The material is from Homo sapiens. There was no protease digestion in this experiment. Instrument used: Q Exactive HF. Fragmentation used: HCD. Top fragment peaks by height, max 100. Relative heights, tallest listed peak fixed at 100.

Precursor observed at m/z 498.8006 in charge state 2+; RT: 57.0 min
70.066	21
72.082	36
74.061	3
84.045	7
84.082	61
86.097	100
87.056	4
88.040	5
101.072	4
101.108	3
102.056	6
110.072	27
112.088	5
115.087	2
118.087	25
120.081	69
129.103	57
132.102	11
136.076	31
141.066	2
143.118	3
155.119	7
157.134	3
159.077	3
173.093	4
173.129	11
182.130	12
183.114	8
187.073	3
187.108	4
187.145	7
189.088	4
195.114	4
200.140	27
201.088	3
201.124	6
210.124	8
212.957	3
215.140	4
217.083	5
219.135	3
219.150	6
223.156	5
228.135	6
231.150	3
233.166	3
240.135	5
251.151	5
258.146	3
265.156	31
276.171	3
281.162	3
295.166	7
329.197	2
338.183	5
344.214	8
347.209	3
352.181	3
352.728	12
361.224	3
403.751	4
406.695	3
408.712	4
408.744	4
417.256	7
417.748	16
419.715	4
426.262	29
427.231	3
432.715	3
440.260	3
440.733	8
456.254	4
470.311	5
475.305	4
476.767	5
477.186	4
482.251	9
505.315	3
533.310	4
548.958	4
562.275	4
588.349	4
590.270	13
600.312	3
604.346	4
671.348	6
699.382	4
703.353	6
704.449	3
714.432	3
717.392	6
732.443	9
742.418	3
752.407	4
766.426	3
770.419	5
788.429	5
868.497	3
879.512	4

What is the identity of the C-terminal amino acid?
Valine [V].

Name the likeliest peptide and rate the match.
KAFKGSIFV
Posterior probability: 99%

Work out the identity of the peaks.
immonium V 72.082
immonium K-NH3 84.082
immonium L/I 86.097
a1 101.108
y1 118.087
immonium F 120.081
b2-H2O 182.130
b2-NH3 183.114
b2 200.140
int(GSI-H2O) 240.135
int(GSI) 258.146
y2 265.156
b3-H2O 329.197
b3 347.209
b8++ 440.260
b4 475.305
a7 704.449
b7-H2O 714.432
b7 732.443
y8 868.497
b8 879.512

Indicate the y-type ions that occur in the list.
y1, y2 and y8.

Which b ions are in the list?
b2, b3, b4, b7 and b8.